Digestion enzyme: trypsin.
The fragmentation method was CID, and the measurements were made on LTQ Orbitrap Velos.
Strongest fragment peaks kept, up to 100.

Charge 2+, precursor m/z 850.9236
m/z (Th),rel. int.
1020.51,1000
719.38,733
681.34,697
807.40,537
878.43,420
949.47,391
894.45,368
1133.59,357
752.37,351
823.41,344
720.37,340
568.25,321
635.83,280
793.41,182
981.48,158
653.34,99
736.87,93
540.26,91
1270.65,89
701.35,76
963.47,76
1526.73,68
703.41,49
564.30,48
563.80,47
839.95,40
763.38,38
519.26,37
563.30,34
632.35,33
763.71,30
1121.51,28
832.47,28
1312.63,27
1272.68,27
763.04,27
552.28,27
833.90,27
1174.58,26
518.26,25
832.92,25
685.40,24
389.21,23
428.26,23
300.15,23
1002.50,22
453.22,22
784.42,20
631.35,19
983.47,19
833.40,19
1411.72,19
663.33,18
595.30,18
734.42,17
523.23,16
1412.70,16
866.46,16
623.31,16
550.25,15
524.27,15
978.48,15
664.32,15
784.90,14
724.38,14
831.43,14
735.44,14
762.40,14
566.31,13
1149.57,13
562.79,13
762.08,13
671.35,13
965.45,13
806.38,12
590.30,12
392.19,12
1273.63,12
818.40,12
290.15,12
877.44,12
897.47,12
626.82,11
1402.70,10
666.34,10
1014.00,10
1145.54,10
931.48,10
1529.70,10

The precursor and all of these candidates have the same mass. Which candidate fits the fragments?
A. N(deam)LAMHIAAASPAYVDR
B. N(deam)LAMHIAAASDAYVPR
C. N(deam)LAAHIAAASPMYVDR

A
Count the b and y ions that match: 25 for A, 19 for B and 11 for C.

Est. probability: 0.99
Interpreted peaks: 290.15: y2, 389.21: y3, 552.28: y4, 623.31: y5, 720.37: y6, 807.40: y7, 878.43: y8, 949.47: y9, 1020.51: y10, 1133.59: y11, 1270.65: y12, 635.83: y12²⁺, 701.35: y13²⁺, 736.87: y14²⁺, 793.41: y15²⁺, 300.15: b3, 568.25: b5, 681.34: b6, 752.37: b7, 823.41: b8, 894.45: b9, 981.48: b10, 1149.57: b12, 1312.63: b13, 1526.73: b15, 1002.50: y10-H2O, 626.82: y12-H2O²⁺, 784.90: y15-NH3²⁺, 663.33: b6-H2O, 806.38: b8-NH3, 963.47: b10-H2O, 540.26: a5, 653.34: a6, 724.38: a7, 453.22: LAMH internal